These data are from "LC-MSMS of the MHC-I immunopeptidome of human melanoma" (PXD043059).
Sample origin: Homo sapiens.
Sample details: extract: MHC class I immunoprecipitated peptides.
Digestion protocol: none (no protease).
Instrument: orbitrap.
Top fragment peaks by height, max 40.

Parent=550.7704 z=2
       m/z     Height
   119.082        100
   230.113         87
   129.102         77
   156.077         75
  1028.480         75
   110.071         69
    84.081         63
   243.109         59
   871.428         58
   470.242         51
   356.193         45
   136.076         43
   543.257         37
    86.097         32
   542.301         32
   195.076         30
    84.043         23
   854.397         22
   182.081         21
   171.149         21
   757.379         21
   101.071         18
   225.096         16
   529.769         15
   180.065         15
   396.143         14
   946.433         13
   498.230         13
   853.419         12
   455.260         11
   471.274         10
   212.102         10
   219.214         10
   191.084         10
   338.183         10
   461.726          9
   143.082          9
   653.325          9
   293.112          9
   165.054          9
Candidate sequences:
1. TQNSQSVLSH (prob. 0.99)
Chemical formula: C44H73N15O18
Calculated mass: 1099.5258 Da
Mass error: +0.4 ppm
Backbone bonds with an ion: 6 of 9
Source protein: G-protein-signaling modulator 2 (GPSM2, P81274)
Protein positions: 575-584
Taxon: Homo sapiens
Measured neutral mass: 1099.526 Da
Assignments:
84.043	Imm-Q-NH3
86.097	Imm-L/I
101.071	Imm-Q
110.071	Imm-H
156.077	y1
212.102	b2-H2O
225.096	y2-H2O
230.113	b2
243.109	y2
338.183	y3-H2O
356.193	y3
455.260	y4
653.325	y6-NH3
757.379	y7
853.419	y8-H2O
854.397	y8-NH3
871.428	y8